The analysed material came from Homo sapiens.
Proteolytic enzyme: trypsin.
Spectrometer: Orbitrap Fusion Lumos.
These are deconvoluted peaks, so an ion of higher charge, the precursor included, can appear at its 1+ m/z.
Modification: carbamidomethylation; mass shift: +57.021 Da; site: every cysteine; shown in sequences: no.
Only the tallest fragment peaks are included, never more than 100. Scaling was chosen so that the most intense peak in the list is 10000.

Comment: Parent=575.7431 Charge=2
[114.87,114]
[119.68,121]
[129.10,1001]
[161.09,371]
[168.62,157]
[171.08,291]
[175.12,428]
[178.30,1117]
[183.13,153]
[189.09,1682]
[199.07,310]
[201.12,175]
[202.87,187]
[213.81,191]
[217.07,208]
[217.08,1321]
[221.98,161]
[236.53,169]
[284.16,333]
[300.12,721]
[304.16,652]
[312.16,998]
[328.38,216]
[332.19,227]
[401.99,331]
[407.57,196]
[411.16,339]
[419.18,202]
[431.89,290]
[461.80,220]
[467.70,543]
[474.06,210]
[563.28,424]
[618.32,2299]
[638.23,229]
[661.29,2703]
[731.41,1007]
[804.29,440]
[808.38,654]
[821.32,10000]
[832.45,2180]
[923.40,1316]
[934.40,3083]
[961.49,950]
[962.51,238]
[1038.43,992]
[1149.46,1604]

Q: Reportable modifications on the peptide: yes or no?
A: None to report.

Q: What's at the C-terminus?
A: R, arginine.

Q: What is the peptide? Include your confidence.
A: DTICNQDER (99%)

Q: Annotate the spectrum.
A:
175.12 y1
189.09 a2
199.07 b2-H2O
217.08 b2
304.16 y2
312.16 b3-H2O
411.16 y6²⁺
467.70 y7²⁺
661.29 y5
804.29 y6-NH3
821.32 y6
934.40 y7

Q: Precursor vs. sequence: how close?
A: Calculation gives m/z 575.7433, hence an error of -0.4 ppm.

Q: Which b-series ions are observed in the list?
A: b2.

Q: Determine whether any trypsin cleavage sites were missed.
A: No, none.

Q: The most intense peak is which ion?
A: That peak, m/z 821.32, is y6: the last 6 residues (CNQDER), charge 1+.